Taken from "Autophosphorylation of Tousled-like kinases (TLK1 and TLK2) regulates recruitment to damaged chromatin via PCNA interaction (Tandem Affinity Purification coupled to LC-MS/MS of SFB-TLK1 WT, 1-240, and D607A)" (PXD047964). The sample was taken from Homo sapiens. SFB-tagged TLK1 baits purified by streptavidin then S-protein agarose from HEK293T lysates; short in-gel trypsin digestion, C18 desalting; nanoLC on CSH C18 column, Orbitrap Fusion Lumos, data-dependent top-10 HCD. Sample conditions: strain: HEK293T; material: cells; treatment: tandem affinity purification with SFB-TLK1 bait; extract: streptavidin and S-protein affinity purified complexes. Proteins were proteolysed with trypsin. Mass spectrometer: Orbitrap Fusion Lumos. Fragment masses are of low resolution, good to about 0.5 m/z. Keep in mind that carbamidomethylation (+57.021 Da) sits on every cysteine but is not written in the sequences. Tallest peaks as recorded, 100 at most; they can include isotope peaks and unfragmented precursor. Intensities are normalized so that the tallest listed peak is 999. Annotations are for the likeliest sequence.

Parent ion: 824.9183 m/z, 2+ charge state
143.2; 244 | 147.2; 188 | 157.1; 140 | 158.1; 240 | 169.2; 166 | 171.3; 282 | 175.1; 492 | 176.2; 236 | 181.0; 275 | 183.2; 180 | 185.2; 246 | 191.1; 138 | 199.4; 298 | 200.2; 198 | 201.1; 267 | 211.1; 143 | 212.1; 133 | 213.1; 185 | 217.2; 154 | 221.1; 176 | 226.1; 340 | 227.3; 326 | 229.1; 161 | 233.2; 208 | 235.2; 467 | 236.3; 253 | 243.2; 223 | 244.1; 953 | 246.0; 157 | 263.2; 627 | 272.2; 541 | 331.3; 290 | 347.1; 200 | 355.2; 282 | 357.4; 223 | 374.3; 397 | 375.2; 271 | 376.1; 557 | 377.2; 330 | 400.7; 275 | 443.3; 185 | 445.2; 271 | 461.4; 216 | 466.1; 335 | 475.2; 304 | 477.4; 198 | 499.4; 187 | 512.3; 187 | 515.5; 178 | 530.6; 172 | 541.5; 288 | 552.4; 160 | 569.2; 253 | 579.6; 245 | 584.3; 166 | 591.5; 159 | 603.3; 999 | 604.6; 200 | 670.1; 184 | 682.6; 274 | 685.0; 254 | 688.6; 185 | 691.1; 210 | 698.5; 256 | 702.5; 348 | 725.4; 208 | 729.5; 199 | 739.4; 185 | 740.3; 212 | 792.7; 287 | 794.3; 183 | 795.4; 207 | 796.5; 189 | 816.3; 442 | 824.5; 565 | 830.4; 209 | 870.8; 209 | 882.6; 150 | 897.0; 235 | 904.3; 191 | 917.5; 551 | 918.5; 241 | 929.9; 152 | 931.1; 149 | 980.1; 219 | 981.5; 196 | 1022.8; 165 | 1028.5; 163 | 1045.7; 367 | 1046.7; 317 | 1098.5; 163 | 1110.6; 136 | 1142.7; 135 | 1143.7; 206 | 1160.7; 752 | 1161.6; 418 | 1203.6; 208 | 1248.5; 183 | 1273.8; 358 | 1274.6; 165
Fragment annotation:
ion	m/z
y1	175.1
y3	374.3
y4	445.2
y6	603.3
y7	702.5
y9	917.5
y10	1045.7
y11	1160.7
y12	1273.8
b2	263.2
b3	376.1
y5-NH3	499.4
b2-NH3	246.0
a2	235.2
a4	461.4
b9-H2O or y10-NH3	1028.5
y9 13C	918.5
y11 13C	1161.6
Peptide: N[Deamidated]FILDQTNVSAAAQR [0.90]
Modifications: deamidation on N1
Theoretical neutral mass: 1647.8216 Da
Share of listed intensity explained: 28%
Bond coverage: 10 of 14
Protein match: Heterogeneous nuclear ribonucleoprotein U (HNRNPU, Q00839)
Location: 576-590
Measured neutral mass: 1647.822 Da